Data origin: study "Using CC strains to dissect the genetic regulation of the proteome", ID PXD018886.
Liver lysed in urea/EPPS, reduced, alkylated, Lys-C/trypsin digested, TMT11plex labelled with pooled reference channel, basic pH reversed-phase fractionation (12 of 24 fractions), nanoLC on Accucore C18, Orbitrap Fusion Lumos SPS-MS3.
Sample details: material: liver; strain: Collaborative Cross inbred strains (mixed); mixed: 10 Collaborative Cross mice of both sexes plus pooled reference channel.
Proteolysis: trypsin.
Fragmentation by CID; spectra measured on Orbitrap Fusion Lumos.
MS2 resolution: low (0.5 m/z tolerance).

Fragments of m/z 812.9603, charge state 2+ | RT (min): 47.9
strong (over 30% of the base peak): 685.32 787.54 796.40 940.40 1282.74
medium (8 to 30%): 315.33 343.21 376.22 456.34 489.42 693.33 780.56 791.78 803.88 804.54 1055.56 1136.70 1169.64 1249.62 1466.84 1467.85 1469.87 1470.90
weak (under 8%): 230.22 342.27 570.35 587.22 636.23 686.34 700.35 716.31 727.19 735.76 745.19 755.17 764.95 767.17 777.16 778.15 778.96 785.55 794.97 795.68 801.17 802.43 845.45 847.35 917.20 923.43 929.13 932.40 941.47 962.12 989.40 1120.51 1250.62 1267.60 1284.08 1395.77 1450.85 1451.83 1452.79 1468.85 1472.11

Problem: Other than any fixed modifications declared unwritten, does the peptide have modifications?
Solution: Modified: yes (a TMT 6/10/11-plex tag on the N-terminus, carbamidomethylation on C5 and a TMT 6/10/11-plex tag on K10).

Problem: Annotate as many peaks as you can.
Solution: 376.22 -> y1 +K[+229.1629], 489.42 -> y2 +I, 636.23 -> y3 +F, 693.33 -> y4 +G, 780.56 -> y5 +S, 940.40 -> y6 +C[+57.0215], 1055.56 -> y7 +D, 1169.64 -> y8 +N, 1282.74 -> y9 +I, 343.21 -> b1 +[+229.1629]-I, 456.34 -> b2 +I, 570.35 -> b3 +N, 685.32 -> b4 +D, 845.45 -> b5 +C[+57.0215], 932.40 -> b6 +S, 989.40 -> b7 +G, 1136.70 -> b8 +F, 1249.62 -> b9 +I, 923.43 -> y6-NH3, 315.33 -> a1, 803.88 -> precursor-H2O++, 686.34 -> b4 isotope, 941.47 -> y6 isotope, 1250.62 -> b9 isotope

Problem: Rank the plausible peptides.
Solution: {"[+229.1629]-IINDC[+57.0215]SGFIK[+229.1629]": "99%"}

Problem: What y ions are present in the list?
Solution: y1, y2, y3, y4, y5, y6, y7, y8 and y9.